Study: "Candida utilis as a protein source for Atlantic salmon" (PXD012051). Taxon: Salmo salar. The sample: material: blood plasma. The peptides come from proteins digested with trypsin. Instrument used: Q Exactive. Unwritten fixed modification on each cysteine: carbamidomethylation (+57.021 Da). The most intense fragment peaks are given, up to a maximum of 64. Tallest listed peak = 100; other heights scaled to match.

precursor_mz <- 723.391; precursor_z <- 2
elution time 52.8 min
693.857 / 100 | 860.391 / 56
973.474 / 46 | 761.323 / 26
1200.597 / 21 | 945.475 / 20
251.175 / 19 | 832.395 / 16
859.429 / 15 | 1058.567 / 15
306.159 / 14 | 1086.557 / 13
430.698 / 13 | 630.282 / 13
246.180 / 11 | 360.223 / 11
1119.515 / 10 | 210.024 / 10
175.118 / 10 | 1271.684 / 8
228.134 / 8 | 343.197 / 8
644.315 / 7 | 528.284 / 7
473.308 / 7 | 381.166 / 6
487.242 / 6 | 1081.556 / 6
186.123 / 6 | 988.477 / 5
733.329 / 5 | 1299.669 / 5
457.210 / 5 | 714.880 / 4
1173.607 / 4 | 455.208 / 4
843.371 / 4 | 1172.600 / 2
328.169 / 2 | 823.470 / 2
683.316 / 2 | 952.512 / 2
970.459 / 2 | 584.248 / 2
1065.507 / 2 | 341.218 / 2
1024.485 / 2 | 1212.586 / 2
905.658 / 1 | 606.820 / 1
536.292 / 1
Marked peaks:
* 246.18 = y2
* 360.22 = y3
* 473.31 = y4
* 630.28 = b5
* 761.32 = b6
* 381.17 = b6^2+
* 860.39 = b7
* 430.70 = b7^2+
* 973.47 = b8
* 487.24 = b8^2+
* 1086.56 = b9
* 1200.60 = b10
* 1299.67 = b11
* 343.20 = y3-NH3
* 843.37 = b7-NH3
* 733.33 = a6
* 832.40 = a7
* 945.48 = a8
* 1058.57 = a9
* 1172.60 = a10
* 714.88 = precursor-NH3^2+
* 228.13 = internal IN
* 341.22 = internal IIN
Best hit: REETNMVIINVK - 99%
Mods: none; Molecular formula: C61H108N18O20S; Backbone bonds with an ion: 7 of 11; Measured neutral mass: 1444.767 Da